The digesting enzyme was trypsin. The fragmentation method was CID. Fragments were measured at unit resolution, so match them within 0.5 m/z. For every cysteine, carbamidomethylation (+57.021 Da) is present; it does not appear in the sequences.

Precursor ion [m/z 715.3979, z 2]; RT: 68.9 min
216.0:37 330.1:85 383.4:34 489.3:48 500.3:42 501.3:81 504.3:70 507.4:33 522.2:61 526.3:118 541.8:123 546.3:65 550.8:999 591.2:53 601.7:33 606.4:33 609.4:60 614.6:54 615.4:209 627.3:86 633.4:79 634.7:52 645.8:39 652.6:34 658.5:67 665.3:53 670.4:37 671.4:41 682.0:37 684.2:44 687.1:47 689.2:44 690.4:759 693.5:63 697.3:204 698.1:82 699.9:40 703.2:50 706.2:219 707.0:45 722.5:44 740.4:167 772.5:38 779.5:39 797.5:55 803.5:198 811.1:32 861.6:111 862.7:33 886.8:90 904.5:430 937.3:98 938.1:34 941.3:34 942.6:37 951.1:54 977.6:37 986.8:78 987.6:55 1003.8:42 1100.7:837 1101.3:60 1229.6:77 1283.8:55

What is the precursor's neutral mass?
Using (m/z − 1.00728) × 2, the mass is 1428.781 Da.

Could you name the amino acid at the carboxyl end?
Lysine [K].

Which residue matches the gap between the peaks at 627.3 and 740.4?
Measured gap 113.1 versus residue mass 113.1: a match to leucine or isoleucine (L/I).

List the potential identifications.
SLEPVTIGSGTQIK (0.99)

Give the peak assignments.
489.3 is y4, 546.3 is y5, 633.4 is y6, 690.4 is y7, 803.5 is y8, 904.5 is y9, 1100.7 is y11, 550.8 is y11^2, 1229.6 is y12, 330.1 is b3, 526.3 is b5, 627.3 is b6, 740.4 is b7, 797.5 is b8, 1283.8 is b13, 541.8 is y11-H2O^2, 609.4 is b6-H2O, 722.5 is b7-H2O, 779.5 is b8-H2O, 615.4 is y6-H2O or y12^2, 706.2 is parent-H2O^2

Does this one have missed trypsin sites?
The peptide contains none.

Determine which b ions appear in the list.
b3, b5, b6, b7, b8 and b13.